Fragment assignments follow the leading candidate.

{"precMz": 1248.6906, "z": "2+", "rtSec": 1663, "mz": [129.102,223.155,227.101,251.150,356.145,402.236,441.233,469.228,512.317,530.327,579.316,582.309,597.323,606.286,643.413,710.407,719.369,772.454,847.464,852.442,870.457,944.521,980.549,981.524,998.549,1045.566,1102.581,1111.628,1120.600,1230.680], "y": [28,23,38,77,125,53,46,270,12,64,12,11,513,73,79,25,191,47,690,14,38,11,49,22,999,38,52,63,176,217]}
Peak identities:
mz,ion
402.24,y4+
530.33,y5+
643.41,y6+
772.45,y7+
998.55,y9+
1111.63,y10+
1120.60,b9+
129.10,y1-H2O+
512.32,y5-H2O+
980.55,y9-H2O+
981.52,y9-NH3+
1102.58,b9-H2O+
1230.68,b10-H2O+
223.16,int(HI-CO)
227.10,int(PE)
251.15,int(HI)
356.15,int(PEE)
469.23,int(LPEE)
597.32,int(PEELK)
ID: (ac)-PEVRKLPEEKHIPEELKPTGK
How sure: 90%
Modified residues: acetylation on the N-terminus | Monoisotopic mass: 2495.3748 Da | Error: -3.3 ppm | Backbone bonds with an ion: 7 of 20 | Source protein: Carbohydrate sulfotransferase 10 (CHST10, O43529) | Residues: 48-68 | Taxon: Homo sapiens | Order not fixed by the main ion series: P1-E9, K10-H11, P13-E14, P18-K21

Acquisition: Sample from Homo sapiens. Fragmentation by HCD.